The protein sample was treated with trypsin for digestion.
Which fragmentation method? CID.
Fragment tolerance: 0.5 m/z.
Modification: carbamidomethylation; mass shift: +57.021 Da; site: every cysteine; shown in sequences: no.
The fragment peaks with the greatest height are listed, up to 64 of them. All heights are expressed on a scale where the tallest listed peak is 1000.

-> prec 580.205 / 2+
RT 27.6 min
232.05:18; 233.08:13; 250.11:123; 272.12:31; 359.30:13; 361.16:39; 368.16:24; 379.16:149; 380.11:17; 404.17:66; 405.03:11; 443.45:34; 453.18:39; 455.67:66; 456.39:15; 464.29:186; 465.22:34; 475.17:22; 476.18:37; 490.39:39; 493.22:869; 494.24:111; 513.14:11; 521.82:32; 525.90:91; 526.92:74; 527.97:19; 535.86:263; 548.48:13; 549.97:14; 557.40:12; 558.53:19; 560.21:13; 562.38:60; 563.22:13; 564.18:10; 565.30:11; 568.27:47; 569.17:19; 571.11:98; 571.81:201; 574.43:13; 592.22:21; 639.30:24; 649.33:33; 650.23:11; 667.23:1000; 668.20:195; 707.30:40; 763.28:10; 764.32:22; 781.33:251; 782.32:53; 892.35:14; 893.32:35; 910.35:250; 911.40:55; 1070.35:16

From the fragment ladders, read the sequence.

From precursor m/z 580.205 and charge 2+, the neutral mass comes to 1158.395 Da.

y ladder as read from the C-terminus, with water plus a proton (19.018) as the base:
y2 250.11: +231.09 = maybe A + C(+57.02); order not shown
y3 379.16: +129.05 = E
y4 493.22: +114.06 = N
y5 592.22: +99.00 = V
y6 707.30: +115.08 = D
From the final y ion to the whole peptide (MH+): 452.10 = an unread stretch

In the b series, reading runs from the N-terminus and begins at a proton (1.007):
b(n) 453.18: +452.17 = an unread stretch
b(n) 568.27: +115.09 = D
b(n) 667.23: +98.96 = V
b(n) 781.33: +114.10 = N
b(n) 910.35: +129.02 = E
b(n) 1070.35: +160.00 = C(+57.02)
From: last b ion; to: whole peptide (MH+ - H2O); difference: 71.04 = A

Together the steps give [452.17]DVNECA, with each open stretch written as its mass.

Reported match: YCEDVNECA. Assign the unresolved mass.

The gap of 452.17 is YC(+57.02)E, calculated 452.137.
Calculated mass 1158.396 Da; observed 1158.395 Da.

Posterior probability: 99%
Marked peaks:
m/z 250.11: y2
m/z 361.16: y3-H2O
m/z 379.16: y3
m/z 380.11: y3+i
m/z 453.18: b3
m/z 475.17: y4-H2O
m/z 476.18: y4-NH3
m/z 493.22: y4
m/z 494.24: y4+i
m/z 568.27: b4
m/z 569.17: b4+i
m/z 571.11: precursor-H2O^2
m/z 592.22: y5
m/z 639.30: a5
m/z 649.33: b5-H2O
m/z 650.23: b5-H2O+i
m/z 667.23: b5
m/z 668.20: b5+i
m/z 707.30: y6
m/z 764.32: b6-NH3
m/z 781.33: b6
m/z 782.32: b6+i
m/z 893.32: b7-NH3
m/z 910.35: b7
m/z 911.40: b7+i
m/z 1070.35: b8